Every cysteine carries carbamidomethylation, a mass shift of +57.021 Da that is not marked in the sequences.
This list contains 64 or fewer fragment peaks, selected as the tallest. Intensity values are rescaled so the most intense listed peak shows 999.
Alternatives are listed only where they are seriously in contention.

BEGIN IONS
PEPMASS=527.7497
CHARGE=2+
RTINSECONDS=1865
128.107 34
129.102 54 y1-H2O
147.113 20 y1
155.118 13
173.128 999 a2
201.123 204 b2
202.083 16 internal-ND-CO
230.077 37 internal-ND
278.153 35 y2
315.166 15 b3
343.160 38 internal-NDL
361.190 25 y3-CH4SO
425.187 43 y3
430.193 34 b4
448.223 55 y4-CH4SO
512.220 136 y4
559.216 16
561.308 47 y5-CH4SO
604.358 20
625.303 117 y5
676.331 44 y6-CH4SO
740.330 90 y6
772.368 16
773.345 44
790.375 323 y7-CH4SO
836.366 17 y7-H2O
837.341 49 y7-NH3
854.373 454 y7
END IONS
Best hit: TVNDLSM[+15.9949]MK
ID confidence: 90%
Next best: TVNDLSMM[+15.9949]K [5%]
Elemental formula: C42H75N11O16S2; Error: +1.3 ppm; Explained intensity: 95%; Protein: Carnosine N-methyltransferase (CARNMT1, Q8N4J0); Position in protein: 387-395; Organism: Homo sapiens; Neutral mass: 1053.485 Da; Stretches of unproven order: T1-V2

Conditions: Species: Homo sapiens. Note that fragmentation was by HCD.